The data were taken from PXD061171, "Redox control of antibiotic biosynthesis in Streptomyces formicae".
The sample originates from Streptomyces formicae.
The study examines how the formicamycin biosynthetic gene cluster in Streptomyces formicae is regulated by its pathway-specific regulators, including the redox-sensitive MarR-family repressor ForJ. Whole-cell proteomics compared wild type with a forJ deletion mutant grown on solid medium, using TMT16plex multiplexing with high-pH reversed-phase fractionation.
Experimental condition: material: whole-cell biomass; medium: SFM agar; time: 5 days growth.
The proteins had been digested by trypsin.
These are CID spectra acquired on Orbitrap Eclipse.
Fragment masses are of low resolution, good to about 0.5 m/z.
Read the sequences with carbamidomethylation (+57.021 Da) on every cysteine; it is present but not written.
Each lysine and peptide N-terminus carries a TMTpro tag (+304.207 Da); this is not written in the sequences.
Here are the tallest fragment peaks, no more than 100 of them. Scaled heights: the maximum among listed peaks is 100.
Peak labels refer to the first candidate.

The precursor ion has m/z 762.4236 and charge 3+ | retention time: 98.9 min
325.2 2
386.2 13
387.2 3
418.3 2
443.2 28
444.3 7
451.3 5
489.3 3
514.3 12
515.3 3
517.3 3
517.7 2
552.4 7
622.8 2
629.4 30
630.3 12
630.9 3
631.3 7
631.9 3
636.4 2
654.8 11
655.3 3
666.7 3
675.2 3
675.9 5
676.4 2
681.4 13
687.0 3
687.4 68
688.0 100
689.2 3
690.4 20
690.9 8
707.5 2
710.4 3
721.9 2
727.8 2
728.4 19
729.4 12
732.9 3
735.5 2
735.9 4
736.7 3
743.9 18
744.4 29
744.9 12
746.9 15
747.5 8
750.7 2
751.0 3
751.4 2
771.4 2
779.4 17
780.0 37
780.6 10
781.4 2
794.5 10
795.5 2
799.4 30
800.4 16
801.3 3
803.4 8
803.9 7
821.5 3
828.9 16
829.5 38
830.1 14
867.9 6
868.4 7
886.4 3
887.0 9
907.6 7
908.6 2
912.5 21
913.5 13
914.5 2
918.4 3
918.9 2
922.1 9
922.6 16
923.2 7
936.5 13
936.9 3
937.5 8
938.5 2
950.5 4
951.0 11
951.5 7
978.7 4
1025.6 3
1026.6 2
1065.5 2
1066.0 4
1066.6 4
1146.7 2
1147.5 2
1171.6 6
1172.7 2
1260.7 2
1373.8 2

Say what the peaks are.
- y3, 386.2
- y4, 443.2
- y5, 514.3
- y6, 629.4
- y7, 728.4
- y8, 799.4
- y9, 912.5
- y10, 1025.6
- y14++, 732.9
- b1, 418.3
- b2, 489.3
- b3, 636.4
- b4, 707.5
- b5, 821.5
- b6, 936.5
- b8, 1146.7
- b9, 1260.7
- b9++, 630.9
- b10, 1373.8
- b10++, 687.4
- b11++, 744.4
- b12++, 779.4
- b13++, 828.9
- b15++, 922.1
- b16++, 951.0
- y7-H2O, 710.4
- y3 M+1, 387.2
- y4 M+1, 444.3
- y5 M+1, 515.3
- y6 M+1, 630.3
- y8 M+1, 800.4
- y9 M+1, 913.5
- y10 M+1, 1026.6

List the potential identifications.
{"IAFANDPLNLIAVDAGPNR": "99%"}

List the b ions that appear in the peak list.
b1, b2, b3, b4, b5, b6, b8, b9, b10, b11, b12, b13, b15 and b16.

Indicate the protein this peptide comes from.
GmrSD restriction endonucleases C-terminal domain-containing protein (KY5_3305c, A0A291QA12), residues 152 to 170.

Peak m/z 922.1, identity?
Identity of m/z 922.1: b15++ - the first 15 residues (IAFANDPLNLIAVDA), charge 2+.